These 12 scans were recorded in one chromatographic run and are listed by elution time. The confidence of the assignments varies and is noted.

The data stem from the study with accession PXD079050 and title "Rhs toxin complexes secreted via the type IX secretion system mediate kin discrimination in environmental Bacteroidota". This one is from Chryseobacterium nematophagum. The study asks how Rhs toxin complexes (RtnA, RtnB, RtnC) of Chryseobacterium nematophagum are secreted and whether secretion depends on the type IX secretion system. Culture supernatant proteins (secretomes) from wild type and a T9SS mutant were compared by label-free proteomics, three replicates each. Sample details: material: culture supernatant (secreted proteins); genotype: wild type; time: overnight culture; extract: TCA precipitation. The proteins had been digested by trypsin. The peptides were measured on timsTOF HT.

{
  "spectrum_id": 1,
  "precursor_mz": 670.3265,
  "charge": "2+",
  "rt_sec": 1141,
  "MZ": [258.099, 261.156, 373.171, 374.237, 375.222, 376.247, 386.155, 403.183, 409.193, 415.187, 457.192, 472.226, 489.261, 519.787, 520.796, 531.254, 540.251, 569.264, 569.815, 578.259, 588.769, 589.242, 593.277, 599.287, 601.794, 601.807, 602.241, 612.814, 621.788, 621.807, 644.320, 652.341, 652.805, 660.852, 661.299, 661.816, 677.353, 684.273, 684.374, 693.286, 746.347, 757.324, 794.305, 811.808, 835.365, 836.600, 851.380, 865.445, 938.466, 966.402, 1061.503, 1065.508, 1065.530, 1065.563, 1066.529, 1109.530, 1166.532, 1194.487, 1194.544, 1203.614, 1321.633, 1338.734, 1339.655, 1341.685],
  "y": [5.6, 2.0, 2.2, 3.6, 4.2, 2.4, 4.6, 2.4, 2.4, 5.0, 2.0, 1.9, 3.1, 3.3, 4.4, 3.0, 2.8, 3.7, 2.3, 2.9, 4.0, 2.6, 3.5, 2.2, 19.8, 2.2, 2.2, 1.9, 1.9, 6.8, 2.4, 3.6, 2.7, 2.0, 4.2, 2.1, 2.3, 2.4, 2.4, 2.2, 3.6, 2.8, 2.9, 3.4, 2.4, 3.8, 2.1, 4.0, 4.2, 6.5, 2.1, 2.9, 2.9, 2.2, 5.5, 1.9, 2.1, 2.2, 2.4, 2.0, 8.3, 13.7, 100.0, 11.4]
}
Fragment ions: 261.156 (y2); 374.237 (y3); 489.261 (y4); 1065.530 (y9); 601.794 (y10²⁺); 403.183 (b3); 851.380 (b7); 966.402 (b8); 540.251 (b9²⁺); 593.277 (y10-NH3²⁺); 386.155 (b3-NH3); 457.192 (b4-NH3); 531.254 (b9-H2O²⁺); 661.816 (p-NH3²⁺)
Ranked matches:
1. HHQAYVDN[+0.9840]LNK, 0.95
Elemental formula: C58H86N18O19

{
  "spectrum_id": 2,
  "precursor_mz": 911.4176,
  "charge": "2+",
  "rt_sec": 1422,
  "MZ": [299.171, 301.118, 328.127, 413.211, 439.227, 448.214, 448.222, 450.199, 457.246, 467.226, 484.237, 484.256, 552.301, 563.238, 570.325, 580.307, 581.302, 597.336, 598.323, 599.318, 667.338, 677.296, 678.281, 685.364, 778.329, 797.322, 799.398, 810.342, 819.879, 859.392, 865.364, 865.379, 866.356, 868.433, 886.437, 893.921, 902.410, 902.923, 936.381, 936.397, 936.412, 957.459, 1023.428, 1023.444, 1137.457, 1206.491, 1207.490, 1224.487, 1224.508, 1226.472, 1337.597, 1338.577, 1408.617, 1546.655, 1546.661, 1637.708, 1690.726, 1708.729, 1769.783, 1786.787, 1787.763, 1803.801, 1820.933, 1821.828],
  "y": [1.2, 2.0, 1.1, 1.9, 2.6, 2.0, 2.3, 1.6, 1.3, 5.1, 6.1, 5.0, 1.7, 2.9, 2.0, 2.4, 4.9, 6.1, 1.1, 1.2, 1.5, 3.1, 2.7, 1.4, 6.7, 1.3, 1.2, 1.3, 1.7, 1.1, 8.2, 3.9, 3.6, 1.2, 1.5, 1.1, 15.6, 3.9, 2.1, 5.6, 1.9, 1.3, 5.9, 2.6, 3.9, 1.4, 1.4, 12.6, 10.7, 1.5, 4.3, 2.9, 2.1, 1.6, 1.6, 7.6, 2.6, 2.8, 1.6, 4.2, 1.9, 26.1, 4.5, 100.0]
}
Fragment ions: 448.214 (y4); 563.238 (y5); 677.296 (y6); 778.329 (y7); 865.364 (y8); 936.397 (y9); 1023.428 (y10); 1137.457 (y11); 1224.508 (y12); 1337.597 (y13); 1408.617 (y14); 1637.708 (y16); 1708.729 (y17); 299.171 (b3); 598.323 (b6); 685.364 (b7); 799.398 (b8); 886.437 (b9); 957.459 (b10); 1546.661 (b16); 1206.491 (y12-H2O); 1207.490 (y12-NH3); 810.342 (y16-H2O²⁺); 1690.726 (y17-H2O); 467.226 (b5-H2O); 580.307 (b6-H2O); 581.302 (b6-NH3); 667.338 (b7-H2O); 868.433 (b9-H2O); 570.325 (a6); 902.410 (p-H2O²⁺); 1821.828 (p)
Ranked matches:
1. LANN[+0.9840]ALSNSASTNDGDTR, 0.60
2. LAN[+0.9840]NALSNSASTNDGDTR, 0.05
3. another sequence or form, 0.35
Localization is not certain.

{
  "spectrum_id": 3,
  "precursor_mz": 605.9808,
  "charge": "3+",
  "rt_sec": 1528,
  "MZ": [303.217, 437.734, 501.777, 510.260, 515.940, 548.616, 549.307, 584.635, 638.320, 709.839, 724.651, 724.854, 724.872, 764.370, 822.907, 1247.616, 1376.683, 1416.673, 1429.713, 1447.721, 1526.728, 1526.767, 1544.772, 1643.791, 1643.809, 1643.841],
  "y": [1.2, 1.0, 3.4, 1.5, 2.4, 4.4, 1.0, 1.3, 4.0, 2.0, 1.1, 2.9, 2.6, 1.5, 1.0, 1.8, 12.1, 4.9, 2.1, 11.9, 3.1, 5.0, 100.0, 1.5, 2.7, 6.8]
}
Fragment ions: 303.217 (y2); 501.777 (y8²⁺); 638.320 (y11²⁺); 1376.683 (y12); 1447.721 (y13); 1544.772 (y14); 1643.841 (y15); 548.616 (y15³⁺); 1429.713 (y13-H2O); 1526.767 (y14-H2O); 764.370 (y14-NH3²⁺)
Ranked matches:
1. ATVPATASDAERQ[+0.9840]VDRK, 0.40
2. another sequence or form, 0.60

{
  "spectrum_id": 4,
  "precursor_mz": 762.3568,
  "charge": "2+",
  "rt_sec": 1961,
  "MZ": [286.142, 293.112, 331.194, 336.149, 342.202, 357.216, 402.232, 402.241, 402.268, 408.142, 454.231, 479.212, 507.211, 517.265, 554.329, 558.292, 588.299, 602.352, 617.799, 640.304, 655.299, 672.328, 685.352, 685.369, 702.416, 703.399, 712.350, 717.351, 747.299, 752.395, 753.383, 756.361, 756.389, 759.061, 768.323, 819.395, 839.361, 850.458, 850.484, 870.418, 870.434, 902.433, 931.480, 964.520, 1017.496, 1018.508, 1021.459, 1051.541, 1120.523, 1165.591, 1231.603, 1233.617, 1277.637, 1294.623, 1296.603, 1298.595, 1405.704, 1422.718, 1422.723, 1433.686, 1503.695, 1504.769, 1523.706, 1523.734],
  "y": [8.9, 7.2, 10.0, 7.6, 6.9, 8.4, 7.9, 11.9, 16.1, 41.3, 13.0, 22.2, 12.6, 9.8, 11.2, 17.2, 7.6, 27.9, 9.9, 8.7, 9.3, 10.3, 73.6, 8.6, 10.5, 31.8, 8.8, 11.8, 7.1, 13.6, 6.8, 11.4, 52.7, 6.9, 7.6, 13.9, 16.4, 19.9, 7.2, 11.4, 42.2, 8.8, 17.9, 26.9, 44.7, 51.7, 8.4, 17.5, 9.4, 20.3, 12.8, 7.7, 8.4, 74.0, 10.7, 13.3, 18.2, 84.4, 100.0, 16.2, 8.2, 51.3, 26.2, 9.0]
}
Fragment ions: 331.194 (y3); 402.232 (y4); 517.265 (y5); 588.299 (y6); 685.352 (y7); 756.389 (y8); 870.434 (y9); 1017.496 (y10); 1231.603 (y12); 293.112 (b2); 408.142 (b3); 507.211 (b4); 768.323 (b6); 839.361 (b7); 479.212 (a4); 1523.706 (p); 1018.508 (y10+i)
Ranked matches:
1. YEN[+0.9840]VFNAPADAPSK, 0.99
Elemental formula: C68H98N16O24

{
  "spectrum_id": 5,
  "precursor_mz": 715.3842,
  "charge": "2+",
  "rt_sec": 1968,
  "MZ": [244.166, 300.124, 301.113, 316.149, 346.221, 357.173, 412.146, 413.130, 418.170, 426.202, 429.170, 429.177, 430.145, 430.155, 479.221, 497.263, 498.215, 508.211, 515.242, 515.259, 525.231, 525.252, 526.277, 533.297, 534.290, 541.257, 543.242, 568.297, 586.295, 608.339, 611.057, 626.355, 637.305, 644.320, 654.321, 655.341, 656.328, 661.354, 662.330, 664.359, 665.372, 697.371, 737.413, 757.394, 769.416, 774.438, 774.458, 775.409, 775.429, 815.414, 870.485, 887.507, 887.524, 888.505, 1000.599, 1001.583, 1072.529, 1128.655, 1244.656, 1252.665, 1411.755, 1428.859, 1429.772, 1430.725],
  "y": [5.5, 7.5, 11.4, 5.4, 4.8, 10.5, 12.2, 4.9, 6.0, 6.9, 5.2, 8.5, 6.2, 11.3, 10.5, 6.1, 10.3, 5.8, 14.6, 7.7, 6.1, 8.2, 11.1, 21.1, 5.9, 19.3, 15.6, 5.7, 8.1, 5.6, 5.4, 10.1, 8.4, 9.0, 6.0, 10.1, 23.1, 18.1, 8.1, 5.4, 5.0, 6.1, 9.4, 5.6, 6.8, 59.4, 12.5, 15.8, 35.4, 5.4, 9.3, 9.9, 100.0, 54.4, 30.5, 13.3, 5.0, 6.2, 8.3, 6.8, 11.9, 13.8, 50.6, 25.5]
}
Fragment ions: 244.166 (y2); 533.297 (y5); 661.354 (y6); 774.438 (y7); 887.524 (y8); 1000.599 (y9); 301.113 (b3); 430.155 (b4); 543.242 (b5); 656.328 (b6); 769.416 (b7); 644.320 (y6-NH3); 870.485 (y8-NH3); 412.146 (b4-H2O); 413.130 (b4-NH3); 525.231 (b5-H2O)
Ranked matches:
1. AN[+0.9840]NQ[+0.9840]IILQTSTPK, 0.50
2. ANN[+0.9840]Q[+0.9840]IILQTSTPK, 0.35
3. AN[+0.9840]N[+0.9840]QIILQTSTPK, 0.15
Localization is not certain.
From protein: DUF4403 family protein (D1632_02545, A0A3M7LI18)

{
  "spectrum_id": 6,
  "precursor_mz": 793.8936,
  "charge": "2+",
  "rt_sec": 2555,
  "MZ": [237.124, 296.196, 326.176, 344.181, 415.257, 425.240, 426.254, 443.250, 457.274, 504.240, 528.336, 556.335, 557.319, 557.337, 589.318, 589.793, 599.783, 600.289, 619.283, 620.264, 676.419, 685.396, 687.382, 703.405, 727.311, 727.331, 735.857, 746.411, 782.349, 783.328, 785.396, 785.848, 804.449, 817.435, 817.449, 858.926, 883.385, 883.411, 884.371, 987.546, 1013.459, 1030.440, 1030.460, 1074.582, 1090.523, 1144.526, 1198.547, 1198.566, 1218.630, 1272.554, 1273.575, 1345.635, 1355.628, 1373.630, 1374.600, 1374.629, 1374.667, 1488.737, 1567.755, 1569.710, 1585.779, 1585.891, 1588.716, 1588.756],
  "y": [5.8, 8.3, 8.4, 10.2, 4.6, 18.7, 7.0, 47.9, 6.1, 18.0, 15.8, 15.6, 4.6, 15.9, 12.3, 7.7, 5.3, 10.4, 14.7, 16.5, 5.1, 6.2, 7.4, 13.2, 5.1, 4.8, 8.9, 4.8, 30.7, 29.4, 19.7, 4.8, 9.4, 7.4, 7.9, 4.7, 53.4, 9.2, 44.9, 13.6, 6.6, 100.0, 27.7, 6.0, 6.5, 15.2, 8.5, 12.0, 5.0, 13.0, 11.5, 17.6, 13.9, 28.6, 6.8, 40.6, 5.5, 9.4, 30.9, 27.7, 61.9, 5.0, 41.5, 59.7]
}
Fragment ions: 620.264 (y5); 783.328 (y6); 884.371 (y7); 1144.526 (y9); 1273.575 (y10); 1374.629 (y11); 443.250 (b4); 556.335 (b5); 703.405 (b6); 804.449 (b7); 296.196 (b3-H2O); 425.240 (b4-H2O); 685.396 (b6-H2O); 415.257 (a4); 528.336 (a5); 344.181 (ITE internal)
Ranked matches:
1. VITEIFTYDSQ[+0.9840]NR, 0.50
2. VITEIFTYDSQN[+0.9840]R, 0.40
Localization is not certain.

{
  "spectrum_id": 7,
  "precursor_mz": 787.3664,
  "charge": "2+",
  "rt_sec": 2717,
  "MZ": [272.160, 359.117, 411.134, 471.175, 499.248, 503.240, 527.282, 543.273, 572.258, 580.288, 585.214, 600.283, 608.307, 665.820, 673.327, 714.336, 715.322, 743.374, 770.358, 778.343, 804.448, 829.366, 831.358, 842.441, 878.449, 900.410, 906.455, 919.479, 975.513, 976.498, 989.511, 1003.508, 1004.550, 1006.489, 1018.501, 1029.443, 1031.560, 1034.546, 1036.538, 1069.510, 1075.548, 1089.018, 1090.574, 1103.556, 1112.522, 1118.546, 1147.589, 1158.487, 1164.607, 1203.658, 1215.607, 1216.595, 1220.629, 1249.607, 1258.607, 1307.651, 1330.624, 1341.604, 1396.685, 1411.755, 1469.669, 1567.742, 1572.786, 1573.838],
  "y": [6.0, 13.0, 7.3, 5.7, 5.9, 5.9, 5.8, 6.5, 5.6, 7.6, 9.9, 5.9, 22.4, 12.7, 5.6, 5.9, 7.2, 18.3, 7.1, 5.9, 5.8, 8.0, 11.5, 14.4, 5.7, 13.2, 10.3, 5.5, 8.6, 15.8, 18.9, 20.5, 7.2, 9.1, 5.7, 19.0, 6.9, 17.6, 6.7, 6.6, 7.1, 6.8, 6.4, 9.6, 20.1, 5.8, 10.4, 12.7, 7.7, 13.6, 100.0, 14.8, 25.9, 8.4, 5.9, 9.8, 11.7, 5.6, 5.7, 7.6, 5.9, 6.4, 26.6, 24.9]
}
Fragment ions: 743.374 (y6); 842.441 (y7); 989.511 (y8); 1118.546 (y9); 1215.607 (y10); 608.307 (y10²⁺); 1330.624 (y11); 665.820 (y11²⁺); 359.117 (b3); 585.214 (b5); 831.358 (b7); 471.175 (EDPQ[+0.9840] internal)
Ranked matches:
1. NEDPQ[+0.9840]FVNYFTAK, 0.99
Elemental formula: C72H100N16O24

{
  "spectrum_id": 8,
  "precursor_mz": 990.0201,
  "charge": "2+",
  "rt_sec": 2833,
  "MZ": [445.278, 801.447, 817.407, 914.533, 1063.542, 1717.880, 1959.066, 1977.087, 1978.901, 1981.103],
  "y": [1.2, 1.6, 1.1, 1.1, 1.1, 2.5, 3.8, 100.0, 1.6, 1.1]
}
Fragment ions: 445.278 (y4); 817.407 (b8); 1063.542 (b10)
Ranked matches:
1. KAVNTSTDFVIQ[+0.9840]LDNAIK via the M+1 peak, 0.30
2. KAVNTSTDFVIQ[+0.9840]LDN[+0.9840]AIK, 0.15
3. KAVNTSTDFVIQLDN[+0.9840]AIK via the M+1 peak, 0.10
4. another sequence or form, 0.45
A deamidated peptide is hard to tell from a heavier isotope of the unmodified one.

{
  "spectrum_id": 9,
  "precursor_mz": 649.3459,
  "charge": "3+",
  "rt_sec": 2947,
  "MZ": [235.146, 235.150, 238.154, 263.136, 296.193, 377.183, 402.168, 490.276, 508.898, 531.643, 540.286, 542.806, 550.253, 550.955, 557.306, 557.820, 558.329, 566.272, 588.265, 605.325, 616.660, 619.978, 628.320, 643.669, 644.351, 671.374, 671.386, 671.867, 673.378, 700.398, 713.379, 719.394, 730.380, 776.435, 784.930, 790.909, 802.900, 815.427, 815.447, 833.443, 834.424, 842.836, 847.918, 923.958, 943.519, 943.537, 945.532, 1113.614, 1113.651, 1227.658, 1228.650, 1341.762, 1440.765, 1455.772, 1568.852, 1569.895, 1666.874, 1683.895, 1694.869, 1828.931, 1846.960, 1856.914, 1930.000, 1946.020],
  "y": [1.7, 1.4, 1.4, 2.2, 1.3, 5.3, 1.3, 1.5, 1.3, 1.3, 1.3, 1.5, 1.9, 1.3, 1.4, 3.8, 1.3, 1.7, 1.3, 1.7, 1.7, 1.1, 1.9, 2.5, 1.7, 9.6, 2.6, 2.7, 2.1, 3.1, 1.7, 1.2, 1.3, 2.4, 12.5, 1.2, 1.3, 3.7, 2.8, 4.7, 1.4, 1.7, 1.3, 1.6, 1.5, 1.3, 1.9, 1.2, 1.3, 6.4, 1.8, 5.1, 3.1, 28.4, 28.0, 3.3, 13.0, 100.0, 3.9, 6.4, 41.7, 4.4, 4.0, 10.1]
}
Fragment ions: 700.398 (y7); 815.427 (y8); 943.519 (y9); 1113.614 (y11); 1227.658 (y12); 1455.772 (y14); 1568.852 (y15); 784.930 (y15²⁺); 263.136 (b2); 377.183 (b3); 605.325 (y12-H2O²⁺); 719.394 (y14-H2O²⁺); 776.435 (y15-NH3²⁺); 833.443 (y16-NH3²⁺); 1828.931 (y17-NH3); 588.265 (b5-NH3); 557.306 (b10-NH3²⁺); 1683.895 (b16-H2O); 235.146 (a2)
Ranked matches:
1. VYNLDINGLKN[+0.9840]ALSNAPK via the M+1 peak, 0.40
2. VYNLDIN[+0.9840]GLKN[+0.9840]ALSNAPK, 0.25
3. VYN[+0.9840]LDINGLKN[+0.9840]ALSNAPK, 0.25
4. another sequence or form, 0.10

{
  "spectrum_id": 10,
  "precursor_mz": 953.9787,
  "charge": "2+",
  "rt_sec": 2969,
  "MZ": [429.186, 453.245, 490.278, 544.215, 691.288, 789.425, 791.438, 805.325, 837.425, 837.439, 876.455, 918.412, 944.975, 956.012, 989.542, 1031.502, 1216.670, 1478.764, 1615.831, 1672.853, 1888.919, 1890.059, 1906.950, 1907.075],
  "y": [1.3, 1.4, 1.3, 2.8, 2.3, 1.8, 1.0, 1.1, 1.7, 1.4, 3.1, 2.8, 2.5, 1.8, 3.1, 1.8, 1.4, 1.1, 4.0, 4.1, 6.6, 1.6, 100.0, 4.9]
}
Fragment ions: 490.278 (y4); 789.425 (y7); 876.455 (y8); 989.542 (y9); 1216.670 (y11); 1478.764 (y13); 1615.831 (y14); 1672.853 (y15); 429.186 (b4); 544.215 (b5); 691.288 (b6); 805.325 (b7); 918.412 (b8); 1031.502 (b9); 944.975 (p-H2O²⁺); 1906.950 (p)
Ranked matches:
1. AYGHN[+0.9840]FNLLSGEIFPAR, 0.99
Elemental formula: C88H127N23O25
From protein: Fibrobacter succinogenes major paralogous domain-containing protein (D1632_06130, A0A3M7LB12)

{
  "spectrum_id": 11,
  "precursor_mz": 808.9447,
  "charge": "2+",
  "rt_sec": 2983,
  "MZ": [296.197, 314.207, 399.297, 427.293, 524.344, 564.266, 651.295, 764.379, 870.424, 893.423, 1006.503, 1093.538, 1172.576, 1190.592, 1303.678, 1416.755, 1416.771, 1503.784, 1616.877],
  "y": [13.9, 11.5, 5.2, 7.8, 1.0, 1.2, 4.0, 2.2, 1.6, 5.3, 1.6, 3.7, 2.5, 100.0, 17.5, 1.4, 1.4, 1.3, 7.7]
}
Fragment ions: 564.266 (y5); 651.295 (y6); 764.379 (y7); 893.423 (y8); 1006.503 (y9); 1093.538 (y10); 1190.592 (y11); 1303.678 (y12); 1416.755 (y13); 1503.784 (y14); 314.207 (b3); 427.293 (b4); 524.344 (b5); 1172.576 (y11-H2O); 296.197 (b3-H2O); 399.297 (a4); 1616.877 (p)
Ranked matches:
1. ISILPSLQ[+0.9840]LSQDSSK, 0.99
Elemental formula: C70H121N17O26

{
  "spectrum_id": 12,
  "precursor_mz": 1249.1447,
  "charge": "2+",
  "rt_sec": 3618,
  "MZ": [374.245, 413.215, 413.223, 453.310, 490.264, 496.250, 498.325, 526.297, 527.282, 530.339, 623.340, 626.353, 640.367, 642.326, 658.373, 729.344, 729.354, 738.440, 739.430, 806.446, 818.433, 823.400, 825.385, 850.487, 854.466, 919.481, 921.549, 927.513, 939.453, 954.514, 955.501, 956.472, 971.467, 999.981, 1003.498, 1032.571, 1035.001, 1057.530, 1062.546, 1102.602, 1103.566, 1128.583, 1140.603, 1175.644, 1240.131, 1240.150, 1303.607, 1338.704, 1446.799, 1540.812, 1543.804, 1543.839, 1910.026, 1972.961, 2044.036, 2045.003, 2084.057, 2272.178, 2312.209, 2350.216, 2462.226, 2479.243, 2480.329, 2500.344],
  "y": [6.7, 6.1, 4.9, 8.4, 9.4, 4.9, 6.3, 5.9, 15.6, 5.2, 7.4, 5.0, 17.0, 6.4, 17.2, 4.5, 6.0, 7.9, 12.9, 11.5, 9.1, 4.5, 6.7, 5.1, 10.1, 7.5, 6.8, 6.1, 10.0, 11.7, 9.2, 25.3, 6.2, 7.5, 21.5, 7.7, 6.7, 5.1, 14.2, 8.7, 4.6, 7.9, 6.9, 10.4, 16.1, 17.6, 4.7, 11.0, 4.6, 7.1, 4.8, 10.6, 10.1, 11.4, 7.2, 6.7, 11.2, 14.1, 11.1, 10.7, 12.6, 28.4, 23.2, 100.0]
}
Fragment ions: 530.339 (y5); 806.446 (y7); 1062.546 (y9); 1175.644 (y10); 1338.704 (y11); 1540.812 (y13); 2084.057 (y18); 413.215 (b4); 642.326 (b6); 729.354 (b7); 956.472 (b9); 1057.530 (b10); 818.433 (y14-H2O²⁺); 919.481 (y16-NH3²⁺); 496.250 (b5-H2O); 825.385 (b8-H2O); 939.453 (b9-NH3); 1303.607 (b12-H2O); 1240.131 (p-NH3²⁺)
Ranked matches:
1. ANQVTQSNITTYLQQFQ[+0.9840]NLGVK via the M+1 peak, 0.90
Elemental formula: C109H174N30O37